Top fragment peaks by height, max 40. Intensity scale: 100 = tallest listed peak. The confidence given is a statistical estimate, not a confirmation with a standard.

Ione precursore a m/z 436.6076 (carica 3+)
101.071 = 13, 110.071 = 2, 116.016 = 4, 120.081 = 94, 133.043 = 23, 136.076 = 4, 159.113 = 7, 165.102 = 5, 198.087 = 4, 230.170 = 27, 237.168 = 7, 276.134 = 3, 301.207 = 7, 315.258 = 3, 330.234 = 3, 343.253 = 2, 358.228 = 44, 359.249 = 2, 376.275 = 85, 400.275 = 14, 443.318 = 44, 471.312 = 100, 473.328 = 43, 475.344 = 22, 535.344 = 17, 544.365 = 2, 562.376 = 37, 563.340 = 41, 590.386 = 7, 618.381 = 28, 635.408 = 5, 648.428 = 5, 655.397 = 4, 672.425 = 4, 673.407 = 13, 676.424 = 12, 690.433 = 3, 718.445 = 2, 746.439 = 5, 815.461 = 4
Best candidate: (tmt)-AGIFQSVK(tmt) - 99%
Matched intensity: 73%; Cleavages seen: 7 of 7; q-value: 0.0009; Organism: Homo sapiens; Neutral mass: 1306.801 Da; Order not fixed by the main ion series: none
Fragment assignments: 376.275 [y_1] | 475.344 [y_2] | 562.376 [y_3] | 690.433 [y_4] | 301.207 [b_1] | 358.228 [b_2] | 471.312 [b_3] | 618.381 [b_4] | 746.439 [b_5] | 359.249 [y_1-NH3] | 544.365 [y_3-H2O] | 672.425 [y_4-H2O] | 673.407 [y_4-NH3] | 815.461 [b_6-H2O] | 330.234 [a_2] | 443.318 [a_3] | 590.386 [a_4] | 718.445 [a_5] | 276.134 [internal-FQ] | 101.071 [imm(Q)] | 120.081 [imm(F)] | 230.170 [cleaved tag]

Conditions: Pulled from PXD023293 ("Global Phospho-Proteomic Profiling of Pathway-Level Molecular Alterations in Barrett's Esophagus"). Taxonomy: Homo sapiens. Sample conditions: material: esophageal biopsy; multiplexed: Barrett's esophagus, paired adjacent normal and non-Barrett's control biopsies. Protein cleavage by trypsin. The peptides were measured on Q Exactive HF-X. Fragment peaks have been charge-reduced to 1+ wherever their charge could be determined.